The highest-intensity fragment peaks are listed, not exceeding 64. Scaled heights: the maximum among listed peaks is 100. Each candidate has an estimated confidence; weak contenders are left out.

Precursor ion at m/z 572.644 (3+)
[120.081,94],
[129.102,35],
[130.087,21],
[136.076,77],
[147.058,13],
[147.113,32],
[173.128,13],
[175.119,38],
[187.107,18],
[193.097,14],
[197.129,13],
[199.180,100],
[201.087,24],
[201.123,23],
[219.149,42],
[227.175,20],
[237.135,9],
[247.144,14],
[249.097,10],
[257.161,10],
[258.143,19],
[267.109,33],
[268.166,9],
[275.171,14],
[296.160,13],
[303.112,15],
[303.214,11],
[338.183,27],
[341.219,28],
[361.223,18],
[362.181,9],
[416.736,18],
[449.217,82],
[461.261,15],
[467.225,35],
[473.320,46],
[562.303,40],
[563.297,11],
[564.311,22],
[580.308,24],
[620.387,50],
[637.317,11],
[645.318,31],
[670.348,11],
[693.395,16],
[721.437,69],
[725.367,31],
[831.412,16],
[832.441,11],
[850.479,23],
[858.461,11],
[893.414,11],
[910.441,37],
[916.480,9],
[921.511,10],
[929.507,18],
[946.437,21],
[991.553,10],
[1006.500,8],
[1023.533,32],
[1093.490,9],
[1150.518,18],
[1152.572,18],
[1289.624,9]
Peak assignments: 129.102 (y1-H2O), 130.087 (y1-NH3), 136.076 (immonium Y), 147.113 (y1), 199.180 (a2), 227.175 (b2), 257.161 (y2-H2O), 258.143 (y2-NH3), 275.171 (y2), 338.183 (TVH internal), 449.217 (y3), 467.225 (TVHE internal), 562.303 (y4), 645.318 (y10++), 693.395 (b6), 725.367 (y5), 858.461 (prec++), 893.414 (y7-NH3), 910.441 (y7), 991.553 (b9), 1006.500 (y8-NH3), 1023.533 (y8), 1152.572 (y9), 1289.624 (y10)
Plausible peptides:
1. LLTVHEIGQYIC[Propionamide]QK: very likely, 90%
Intensity explained: 45%
Organism: Trichuris suis
Precursor neutral mass: 1714.910 Da
Residues whose order the peaks leave open: T3-V4, G8-Q9

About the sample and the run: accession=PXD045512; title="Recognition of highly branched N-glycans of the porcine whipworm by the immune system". The sample is from Trichuris suis. Digestion was done with trypsin. Instrument | Q Exactive.